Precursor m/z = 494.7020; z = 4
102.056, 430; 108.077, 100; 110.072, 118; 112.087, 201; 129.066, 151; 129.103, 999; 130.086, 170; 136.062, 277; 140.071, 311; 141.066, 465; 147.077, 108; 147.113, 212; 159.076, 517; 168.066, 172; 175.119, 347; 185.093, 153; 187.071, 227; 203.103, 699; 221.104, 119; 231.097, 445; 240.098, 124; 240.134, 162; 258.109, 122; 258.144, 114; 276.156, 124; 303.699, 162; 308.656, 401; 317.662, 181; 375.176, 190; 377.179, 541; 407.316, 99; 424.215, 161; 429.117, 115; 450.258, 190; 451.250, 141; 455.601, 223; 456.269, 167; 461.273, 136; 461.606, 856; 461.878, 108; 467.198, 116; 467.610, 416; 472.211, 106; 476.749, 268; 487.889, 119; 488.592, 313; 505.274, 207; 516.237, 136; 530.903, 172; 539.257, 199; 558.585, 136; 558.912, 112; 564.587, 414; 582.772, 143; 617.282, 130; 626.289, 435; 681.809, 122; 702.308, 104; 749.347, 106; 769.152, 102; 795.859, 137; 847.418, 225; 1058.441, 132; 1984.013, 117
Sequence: GETEERKDS(+79.97)DDEKSDR
How sure: very high, 98%
Modifications: phosphorylation on S9; Elemental formula: C72H119N24O39P; Calculated mass: 1974.7804 Da; Precursor mass error: -0.8 ppm; From protein: GTPase-activating protein and VPS9 domain-containing protein 1 (GAPVD1, Q14C86); Location: 958-973; Organism: Homo sapiens; Observed mass: 1974.779 Da; Stretches of unproven order: G1-E2, T3-R6, K7-D10, S14-D15
Fragment matches: y3 at 377.179 | a2 at 159.076 | immonium E at 102.056 | y5-H2O++ at 308.656 | y1 at 175.119 | b2 at 187.071 | y4 at 505.274 | immonium R-NH3 at 112.087 | y6++ at 375.176 | y5++ at 317.662 | y13-H3PO4++ at 795.859 | TEER internal at 516.237 | y8-H3PO4++ at 467.198 | y6 at 749.347 | b6 at 702.308

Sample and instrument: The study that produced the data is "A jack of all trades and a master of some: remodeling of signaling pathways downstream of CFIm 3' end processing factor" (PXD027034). The sample is from Homo sapiens. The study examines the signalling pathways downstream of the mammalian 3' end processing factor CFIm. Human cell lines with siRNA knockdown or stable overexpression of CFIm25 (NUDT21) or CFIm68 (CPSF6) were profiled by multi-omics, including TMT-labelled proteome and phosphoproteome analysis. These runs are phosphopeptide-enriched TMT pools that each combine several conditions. Conditions of this sample: material: cultured cells (cell line). Acquisition instrument: Q Exactive HF.